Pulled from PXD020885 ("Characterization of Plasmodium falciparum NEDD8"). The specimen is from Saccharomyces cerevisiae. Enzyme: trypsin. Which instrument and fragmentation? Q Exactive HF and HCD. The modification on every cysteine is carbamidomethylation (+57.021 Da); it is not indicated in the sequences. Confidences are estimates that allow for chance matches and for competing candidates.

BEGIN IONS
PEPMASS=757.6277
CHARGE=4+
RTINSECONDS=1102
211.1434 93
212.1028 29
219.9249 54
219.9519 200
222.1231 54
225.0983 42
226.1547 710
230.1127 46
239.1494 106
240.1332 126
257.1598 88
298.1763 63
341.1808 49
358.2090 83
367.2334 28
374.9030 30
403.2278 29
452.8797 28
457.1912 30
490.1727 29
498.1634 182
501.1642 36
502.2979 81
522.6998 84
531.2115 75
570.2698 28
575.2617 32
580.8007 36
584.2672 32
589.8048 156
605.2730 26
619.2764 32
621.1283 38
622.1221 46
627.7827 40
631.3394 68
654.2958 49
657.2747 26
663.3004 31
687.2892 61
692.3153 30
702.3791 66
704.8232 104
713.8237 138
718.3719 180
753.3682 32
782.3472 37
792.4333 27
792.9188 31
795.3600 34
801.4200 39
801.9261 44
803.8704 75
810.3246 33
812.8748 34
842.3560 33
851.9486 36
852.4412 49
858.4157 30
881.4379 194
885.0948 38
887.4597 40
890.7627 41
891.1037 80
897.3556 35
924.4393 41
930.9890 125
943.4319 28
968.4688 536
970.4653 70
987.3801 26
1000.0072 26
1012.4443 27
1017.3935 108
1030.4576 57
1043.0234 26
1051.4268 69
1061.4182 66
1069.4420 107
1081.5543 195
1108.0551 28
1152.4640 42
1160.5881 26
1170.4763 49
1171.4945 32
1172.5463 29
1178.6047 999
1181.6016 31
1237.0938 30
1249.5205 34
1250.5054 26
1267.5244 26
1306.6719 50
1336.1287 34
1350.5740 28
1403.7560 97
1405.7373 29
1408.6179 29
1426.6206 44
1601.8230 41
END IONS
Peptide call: KQTPTEEESHSATPTPKPLSYSEVVER
Est. probability: 0.99
Not ruled out: none
Modifications: none | Theoretical neutral mass: 3026.4833 Da | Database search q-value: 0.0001 | Protein: Protein PSP2 (PSP2, P50109) | Residues: 296-322 | Order not shown by the fragments: K1-Q2, T5-E8, P14-T15, P16-K17, V25-R27
Fragment annotation:
* 1178.60 = y10
* 226.15 = internal-PK
* 968.47 = y8
* 1081.55 = y9
* 881.44 = y7
* 718.37 = y6
* 589.80 = y10^2+
* 713.82 = b13^2+
* 240.13 = b2-NH3
* 930.99 = y17^2+
* 239.15 = b2-H2O
* 704.82 = b13-H2O^2+
* 1403.76 = y12
* 211.14 = internal-PL
* 257.16 = b2
* 358.21 = b3
* 502.30 = y4
* 891.10 = y24^3+ M+1
* 803.87 = b15-H2O^2+
* 631.34 = y5
* 702.38 = y12^2+
* 298.18 = internal-PLS
* 1030.46 = b9
* 341.18 = b3-NH3
* 654.30 = b12-H2O^2+
* 230.11 = internal-QT
* 801.93 = y14^2+ M+1
* 1426.62 = b13
* 225.10 = internal-SH
* 1601.82 = y14
* 924.44 = y25^3+
* 890.76 = y24^3+
* 627.78 = b11^2+
* 887.46 = y16^2+
* 801.42 = y14^2+
* 851.95 = y15^2+
* 580.80 = y10-H2O^2+
* 812.87 = b15^2+
* 575.26 = b10-H2O^2+
* 584.27 = b10^2+
* 619.28 = b11-NH3^2+
* 753.37 = precursor-NH3^4+
* 792.92 = y14-NH3^2+
* 663.30 = b12^2+
* 858.42 = y23^3+
* 457.19 = internal-PTEE
* 403.23 = y3
* 212.10 = internal-QT-H2O
* 1408.62 = b13-H2O
* 943.43 = b8
* 1012.44 = b9-H2O
* 792.43 = y14-H2O^2+
* 1160.59 = y10-H2O
* 1043.02 = y19^2+